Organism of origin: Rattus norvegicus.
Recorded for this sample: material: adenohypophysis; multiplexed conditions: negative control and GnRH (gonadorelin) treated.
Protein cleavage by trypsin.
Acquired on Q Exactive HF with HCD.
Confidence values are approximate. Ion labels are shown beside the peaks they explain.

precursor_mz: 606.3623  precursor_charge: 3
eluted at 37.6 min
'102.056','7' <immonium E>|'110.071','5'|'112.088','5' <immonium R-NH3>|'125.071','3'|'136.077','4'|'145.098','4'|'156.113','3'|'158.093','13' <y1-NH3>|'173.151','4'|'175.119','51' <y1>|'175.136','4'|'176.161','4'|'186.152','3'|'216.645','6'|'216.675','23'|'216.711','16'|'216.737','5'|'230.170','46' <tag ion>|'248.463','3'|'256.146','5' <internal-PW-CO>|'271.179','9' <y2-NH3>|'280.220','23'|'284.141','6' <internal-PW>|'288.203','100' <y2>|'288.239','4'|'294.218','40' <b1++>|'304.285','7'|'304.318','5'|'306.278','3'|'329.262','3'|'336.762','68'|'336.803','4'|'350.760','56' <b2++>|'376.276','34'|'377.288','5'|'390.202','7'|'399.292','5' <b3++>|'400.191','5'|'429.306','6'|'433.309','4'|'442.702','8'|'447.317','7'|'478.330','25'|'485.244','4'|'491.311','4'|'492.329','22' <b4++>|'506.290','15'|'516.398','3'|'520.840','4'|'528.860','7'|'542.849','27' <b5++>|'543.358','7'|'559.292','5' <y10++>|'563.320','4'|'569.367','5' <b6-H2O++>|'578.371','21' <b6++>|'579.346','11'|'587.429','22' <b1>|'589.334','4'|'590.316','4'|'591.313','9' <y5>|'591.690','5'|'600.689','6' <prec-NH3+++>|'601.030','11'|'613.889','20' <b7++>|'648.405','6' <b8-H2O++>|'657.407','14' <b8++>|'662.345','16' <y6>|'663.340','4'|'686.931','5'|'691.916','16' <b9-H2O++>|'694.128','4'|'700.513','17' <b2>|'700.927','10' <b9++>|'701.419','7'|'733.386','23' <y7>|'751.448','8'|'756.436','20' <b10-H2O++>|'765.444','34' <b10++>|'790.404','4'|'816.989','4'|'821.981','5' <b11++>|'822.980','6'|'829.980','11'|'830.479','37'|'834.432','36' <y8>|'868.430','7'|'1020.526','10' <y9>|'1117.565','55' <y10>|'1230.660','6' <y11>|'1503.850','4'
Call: [TMT6plex]-K[TMT6plex]IPWTAASSELR - 99%
Modified residues: a TMT 6/10/11-plex tag on the N-terminus and a TMT 6/10/11-plex tag on K1 | Formula: C77[13C]8H139N19[15N]2O22 | Monoisotopic mass: 1816.0613 Da | Precursor mass error: +2.1 ppm | Share of listed intensity explained: 60% | Cleavages seen: 11 of 11 | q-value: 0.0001 | Order not fixed by the main ion series: none